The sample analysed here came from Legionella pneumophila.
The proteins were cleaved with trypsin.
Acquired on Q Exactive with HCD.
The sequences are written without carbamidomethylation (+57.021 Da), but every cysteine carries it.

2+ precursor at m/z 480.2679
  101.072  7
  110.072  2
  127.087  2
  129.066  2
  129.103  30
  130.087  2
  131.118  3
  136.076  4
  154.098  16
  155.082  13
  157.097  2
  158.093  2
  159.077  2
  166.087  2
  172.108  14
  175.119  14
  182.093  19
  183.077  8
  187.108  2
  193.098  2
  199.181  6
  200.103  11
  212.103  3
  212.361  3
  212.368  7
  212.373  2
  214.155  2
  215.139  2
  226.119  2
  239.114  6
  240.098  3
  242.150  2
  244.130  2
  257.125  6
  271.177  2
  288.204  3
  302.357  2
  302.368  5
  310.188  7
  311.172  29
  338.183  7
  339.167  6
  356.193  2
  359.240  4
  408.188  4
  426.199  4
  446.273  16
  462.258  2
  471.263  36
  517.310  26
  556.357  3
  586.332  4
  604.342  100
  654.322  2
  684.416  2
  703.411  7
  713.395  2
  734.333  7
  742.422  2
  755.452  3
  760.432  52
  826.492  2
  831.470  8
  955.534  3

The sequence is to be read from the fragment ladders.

At charge 2+, a precursor m/z of 480.2679 gives a neutral mass of 958.521 Da.

y series read C-terminus first; origin at water plus a proton (19.018):
y1 175.119: +156.101 = R
y2 288.204: +113.085 = L/I
y3 359.240: +71.036 = A
y4 446.273: +87.033 = S
y5 517.310: +71.037 = A
y6 604.342: +87.032 = S
y7 703.411: +99.069 = V
y8 760.432: +57.021 = G
y9 831.470: +71.038 = A
From: last y ion; to: whole peptide (MH+); difference: 128.06 = Q

b ions, from the N-terminus, starting at a proton (1.007):
b2 200.103: +199.096 = possibly A + Q (order not shown)
b3 257.125: +57.022 = G
b4 356.193: +99.068 = V

The peptide that matches is QAGVSASAIR, with a calculated mass of 958.520 Da. Telling L from I takes more than these masses.

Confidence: 99%
Annotated peaks: 604.342 [y6], 760.432 [y8], 471.263 [p-H2O^2], 129.103 [internal-GV-CO], 517.310 [y5], 182.093 [b2-H2O], 446.273 [y4], 175.119 [y1], 172.108 [a2], 200.103 [b2], 831.470 [y9], 183.077 [b2-NH3], 101.072 [a1], 338.183 [b4-H2O], 703.411 [y7], 339.167 [b4-NH3], 239.114 [b3-H2O], 257.125 [b3], 359.240 [y3], 426.199 [b5-NH3], 586.332 [y6-H2O], 288.204 [y2], 240.098 [b3-NH3], 129.066 [internal-AG], 654.322 [b8-H2O], 244.130 [internal-GVS], 271.177 [y2-NH3], 187.108 [internal-VS], 742.422 [y8-H2O], 226.119 [internal-GVS-H2O], 157.097 [internal-GV], 356.193 [b4], 159.077 [internal-SA], 158.093 [y1-NH3]